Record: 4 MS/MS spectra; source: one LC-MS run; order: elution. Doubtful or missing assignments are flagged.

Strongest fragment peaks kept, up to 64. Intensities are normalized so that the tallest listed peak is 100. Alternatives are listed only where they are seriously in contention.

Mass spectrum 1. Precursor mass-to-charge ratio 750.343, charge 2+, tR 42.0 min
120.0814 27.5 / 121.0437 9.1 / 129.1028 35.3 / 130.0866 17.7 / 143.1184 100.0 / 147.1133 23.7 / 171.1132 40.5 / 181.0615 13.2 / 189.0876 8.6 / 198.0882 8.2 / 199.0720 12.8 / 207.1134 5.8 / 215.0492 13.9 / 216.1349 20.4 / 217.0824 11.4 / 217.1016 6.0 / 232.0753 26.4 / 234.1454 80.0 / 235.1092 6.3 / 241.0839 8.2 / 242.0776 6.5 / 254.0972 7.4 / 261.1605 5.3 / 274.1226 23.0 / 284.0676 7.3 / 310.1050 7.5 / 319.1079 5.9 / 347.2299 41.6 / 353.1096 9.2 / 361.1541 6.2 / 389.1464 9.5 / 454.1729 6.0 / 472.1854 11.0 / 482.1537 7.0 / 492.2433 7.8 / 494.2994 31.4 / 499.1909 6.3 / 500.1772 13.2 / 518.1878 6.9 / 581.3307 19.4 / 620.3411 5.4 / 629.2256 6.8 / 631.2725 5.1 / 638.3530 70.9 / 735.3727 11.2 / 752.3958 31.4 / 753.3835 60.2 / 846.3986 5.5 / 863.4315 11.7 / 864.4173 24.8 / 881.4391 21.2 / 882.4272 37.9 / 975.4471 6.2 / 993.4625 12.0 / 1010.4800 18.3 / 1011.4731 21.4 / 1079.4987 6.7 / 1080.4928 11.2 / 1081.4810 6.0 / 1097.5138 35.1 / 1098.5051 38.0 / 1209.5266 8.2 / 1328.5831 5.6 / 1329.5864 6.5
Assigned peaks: immonium F (120.0814), y1-H2O (129.1028), y1-NH3 (130.0866), y1 (147.1133), int SE-CO (189.0876), int SE-H2O (199.0720), int SF-CO (207.1134), y2-H2O (216.1349), int SE (217.0824), y2 (234.1454), int SF (235.1092), int FL (261.1605), b2 (274.1226), y3 (347.2299), b4-NH3 (472.1854), y4 (494.2994), y5 (581.3307), y6-H2O (620.3411), y6 (638.3530), y7-H2O (735.3727), y7 (753.3835), y8-H2O (864.4173), y8 (882.4272), y9-H2O (993.4625), y9 (1011.4731), y10-H2O (1080.4928), y10-NH3 (1081.4810), y10 (1098.5051), y11-NH3 (1209.5266)
Candidates, best first:
#1 IC[Carbamidomethyl]QSEEN[Deamidated]GSFLSK	55%
#2 IC[Carbamidomethyl]Q[Deamidated]SEENGSFLSK	30%
#3 IC[Carbamidomethyl]QSEENGSFLSK as its M+1 isotope	15%

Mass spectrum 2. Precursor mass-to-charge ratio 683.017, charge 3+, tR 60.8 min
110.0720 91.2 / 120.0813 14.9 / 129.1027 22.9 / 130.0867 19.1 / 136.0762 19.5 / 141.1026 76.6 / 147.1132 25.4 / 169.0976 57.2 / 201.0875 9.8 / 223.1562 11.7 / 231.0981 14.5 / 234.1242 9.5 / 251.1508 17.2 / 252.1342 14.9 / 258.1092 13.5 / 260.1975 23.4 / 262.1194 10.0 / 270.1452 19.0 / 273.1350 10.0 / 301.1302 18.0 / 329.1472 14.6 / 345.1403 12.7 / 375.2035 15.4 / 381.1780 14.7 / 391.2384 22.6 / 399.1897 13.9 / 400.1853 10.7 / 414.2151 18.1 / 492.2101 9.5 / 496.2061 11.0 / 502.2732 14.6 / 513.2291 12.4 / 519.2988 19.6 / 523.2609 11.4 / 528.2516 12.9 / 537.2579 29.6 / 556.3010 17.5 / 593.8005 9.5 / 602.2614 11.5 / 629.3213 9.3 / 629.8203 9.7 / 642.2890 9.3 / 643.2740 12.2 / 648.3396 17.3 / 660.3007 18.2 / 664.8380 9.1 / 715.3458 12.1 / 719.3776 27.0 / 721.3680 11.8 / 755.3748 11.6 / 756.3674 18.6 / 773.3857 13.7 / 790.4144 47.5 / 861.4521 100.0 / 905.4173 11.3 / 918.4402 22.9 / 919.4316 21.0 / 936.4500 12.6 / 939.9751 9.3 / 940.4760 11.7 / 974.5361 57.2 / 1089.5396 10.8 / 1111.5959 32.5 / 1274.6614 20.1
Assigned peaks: immonium H (110.0720), immonium F (120.0813), y1-H2O (129.1027), y1-NH3 (130.0867), immonium Y (136.0762), a2 (141.1026), y1 (147.1132), b2 (169.0976), int AE (201.0875), int HL-CO (223.1562), int TE (231.0981), int NF-CO (234.1242), int HL (251.1508), b3-H2O (252.1342), int EQ (258.1092), y2 (260.1975), int NF (262.1194), b3 (270.1452), int YH-CO (273.1350), int YH (301.1302), int AEQ (329.1472), int TEN (345.1403), int NFL (375.2035), b4-H2O (381.1780), y3 (391.2384), b4 (399.1897), int AAEQ (400.1853), int LYH (414.2151), int TENF (492.2101), b5-NH3 (496.2061), y4-NH3 (502.2732), b5 (513.2291), y4 (519.2988), b9-H2O 2+ (528.2516), b9 2+ (537.2579), y10 2+ (556.3010), b10 2+ (593.8005), b11 2+ (629.3213), b11 2+ isotope (629.8203), b6-H2O (642.2890), b6-NH3 (643.2740), y5 (648.3396), b6 (660.3007), b12 2+ (664.8380), y6 (719.3776), b7-H2O (755.3748), b7 (773.3857), y7 (790.4144), y8 (861.4521), b8-H2O (918.4402), b8 (936.4500), y16 2+ (939.9751), y16 2+ isotope (940.4760), y9 (974.5361), y10 (1111.5959), y11 (1274.6614)
Candidates, best first:
#1 PATENFLYHLAAAEQMLK	99%
Mods: none

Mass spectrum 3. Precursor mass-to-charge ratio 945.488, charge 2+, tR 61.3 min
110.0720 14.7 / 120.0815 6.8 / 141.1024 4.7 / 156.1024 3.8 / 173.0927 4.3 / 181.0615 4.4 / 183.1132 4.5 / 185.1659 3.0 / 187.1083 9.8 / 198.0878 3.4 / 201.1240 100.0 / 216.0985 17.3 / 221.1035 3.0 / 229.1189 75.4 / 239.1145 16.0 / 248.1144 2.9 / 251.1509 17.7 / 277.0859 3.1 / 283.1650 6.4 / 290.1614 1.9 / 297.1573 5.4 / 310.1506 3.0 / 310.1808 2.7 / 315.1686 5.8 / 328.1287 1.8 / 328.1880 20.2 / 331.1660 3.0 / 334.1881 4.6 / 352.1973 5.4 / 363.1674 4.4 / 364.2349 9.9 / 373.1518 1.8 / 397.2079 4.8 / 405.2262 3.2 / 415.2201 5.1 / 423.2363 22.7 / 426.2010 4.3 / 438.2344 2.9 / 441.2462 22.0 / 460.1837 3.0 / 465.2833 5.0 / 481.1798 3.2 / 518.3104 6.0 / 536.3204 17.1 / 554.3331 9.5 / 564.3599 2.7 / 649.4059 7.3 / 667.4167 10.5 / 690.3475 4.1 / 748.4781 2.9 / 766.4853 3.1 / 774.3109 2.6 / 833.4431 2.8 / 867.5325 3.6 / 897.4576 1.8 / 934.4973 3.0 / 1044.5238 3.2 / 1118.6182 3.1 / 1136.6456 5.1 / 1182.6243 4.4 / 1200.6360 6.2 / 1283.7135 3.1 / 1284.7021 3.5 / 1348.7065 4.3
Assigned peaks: immonium H (110.0720), immonium F (120.0815), int TA (173.0927), int VS (187.1083), int SQ-H2O (198.0878), a2 (201.1240), int SQ (216.0985), int HT-H2O (221.1035), b2 (229.1189), int HT (239.1145), int LH (251.1509), int M[Oxidation]E (277.0859), int VSQ-H2O (297.1573), int HTA (310.1506), b3-H2O (310.1808), int VSQ (315.1686), b3 (328.1880), int LHT-H2O (334.1881), int LHT (352.1973), int SQF (363.1674), int ILH (364.2349), b4-H2O (397.2079), b4 (415.2201), y4-H2O (423.2363), y4 (441.2462), int ILHT (465.2833), int FGM[Oxidation]E (481.1798), y5-H2O (536.3204), y5 (554.3331), y6-H2O (649.4059), y6 (667.4167), b6 (690.3475), y7-H2O (748.4781), y7 (766.4853), y8 (867.5325), y11-H2O (1182.6243), y11 (1200.6360)
Candidates, best first:
#1 DIVSQFGM[Oxidation]ETVILHTAL	99%
Mods: oxidation on M8

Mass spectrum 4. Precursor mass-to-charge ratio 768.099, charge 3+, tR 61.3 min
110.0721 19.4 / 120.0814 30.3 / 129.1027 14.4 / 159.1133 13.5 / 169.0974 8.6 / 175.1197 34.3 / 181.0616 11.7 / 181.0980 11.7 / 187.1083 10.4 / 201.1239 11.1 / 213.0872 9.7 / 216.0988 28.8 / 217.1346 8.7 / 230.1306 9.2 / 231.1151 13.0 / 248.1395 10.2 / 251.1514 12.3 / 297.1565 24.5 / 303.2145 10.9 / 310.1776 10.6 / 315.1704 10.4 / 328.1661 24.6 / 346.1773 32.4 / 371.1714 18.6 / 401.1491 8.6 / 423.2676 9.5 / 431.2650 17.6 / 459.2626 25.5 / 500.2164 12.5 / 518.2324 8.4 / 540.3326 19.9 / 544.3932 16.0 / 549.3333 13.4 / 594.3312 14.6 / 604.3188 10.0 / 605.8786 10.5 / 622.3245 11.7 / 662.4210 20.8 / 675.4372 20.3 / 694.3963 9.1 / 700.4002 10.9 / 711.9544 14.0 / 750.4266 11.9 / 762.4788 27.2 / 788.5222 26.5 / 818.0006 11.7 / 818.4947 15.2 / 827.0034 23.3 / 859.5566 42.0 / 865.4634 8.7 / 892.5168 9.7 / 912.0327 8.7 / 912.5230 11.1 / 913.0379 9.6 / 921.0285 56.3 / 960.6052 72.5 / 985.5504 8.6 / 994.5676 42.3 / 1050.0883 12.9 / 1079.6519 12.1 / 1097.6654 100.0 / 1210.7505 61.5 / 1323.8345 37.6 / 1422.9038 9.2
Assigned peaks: immonium H (110.0721), immonium F (120.0814), a2 (159.1133), b2-H2O (169.0974), y1 (175.1197), b2 (187.1083), int TV (201.1239), int SQ (216.0988), int LH (251.1514), b3-H2O (297.1565), y2 (303.2145), b3 (315.1704), y9-H2O 2+ (540.3326), y4 (544.3932), y9 2+ (549.3333), y10 2+ (605.8786), y11 2+ (662.4210), y5 (675.4372), y12 2+ (711.9544), y13 2+ (762.4788), y6 (788.5222), y14-H2O 2+ (818.0006), y14-NH3 2+ (818.4947), y14 2+ (827.0034), y7 (859.5566), y15 2+ (892.5168), y16-H2O 2+ (912.0327), y16-NH3 2+ (912.5230), y16 2+ (921.0285), y8 (960.6052), y17 2+ (994.5676), y18-NH3 2+ (1050.0883), y9-H2O (1079.6519), y9 (1097.6654), y10 (1210.7505), y11 (1323.8345), y12 (1422.9038)
Candidates, best first:
#1 VSQFGMETVILHTALMLKKR	99%
Mods: none

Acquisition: Sample: Homo sapiens. Peptides were fragmented with HCD.